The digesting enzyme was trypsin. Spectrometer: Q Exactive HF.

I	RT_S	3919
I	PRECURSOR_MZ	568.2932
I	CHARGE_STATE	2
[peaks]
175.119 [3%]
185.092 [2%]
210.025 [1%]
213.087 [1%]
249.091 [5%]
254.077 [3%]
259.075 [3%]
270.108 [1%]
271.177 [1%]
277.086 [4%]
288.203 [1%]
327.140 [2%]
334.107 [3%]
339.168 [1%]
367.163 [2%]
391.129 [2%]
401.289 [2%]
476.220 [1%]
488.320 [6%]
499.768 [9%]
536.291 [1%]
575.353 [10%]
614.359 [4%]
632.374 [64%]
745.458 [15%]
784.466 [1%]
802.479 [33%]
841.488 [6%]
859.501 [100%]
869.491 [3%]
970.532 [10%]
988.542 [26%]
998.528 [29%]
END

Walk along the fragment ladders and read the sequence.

The precursor's neutral mass is 1134.572 Da, given m/z 568.2932 and charge 2+.

From the C-terminus, the y series, with water plus one proton (19.018) as its origin:
y1 175.119: +156.101 = R
y2 288.203: +113.084 = L/I
y3 401.289: +113.086 = L/I
y4 488.320: +87.031 = S
y5 575.353: +87.033 = S
y6 632.374: +57.021 = G
y7 745.458: +113.084 = L/I
y8 802.479: +57.021 = G
y9 859.501: +57.022 = G
y10 988.542: +129.041 = E
From the last y ion up to MH+: 147.04 = M(+15.99)

b series, N-terminal end first, starting from the mass of a proton (1.007):
b2 277.086: +276.079 = maybe E + M(+15.99); order not shown
b3 334.107: +57.021 = G
b4 391.129: +57.022 = G

matched_peptide = M[Oxidation]EGGLGSSLLR; calculated_mass = 1134.570 Da. These steps cannot tell L from I.

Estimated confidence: almost certain, 99%
Peaks accounted for: 175.119: y1+ | 288.203: y2+ | 401.289: y3+ | 488.320: y4+ | 575.353: y5+ | 632.374: y6+ | 745.458: y7+ | 802.479: y8+ | 859.501: y9+ | 988.542: y10+ | 277.086: b2+ | 334.107: b3+ | 391.129: b4+ | 271.177: y2-NH3+ | 614.359: y6-H2O+ | 784.466: y8-H2O+ | 841.488: y9-H2O+ | 970.532: y10-H2O+ | 213.087: b2-CH4SO+ | 259.075: b2-H2O+ | 270.108: b3-CH4SO+ | 249.091: a2+ | 536.291: precursor-CH4SO++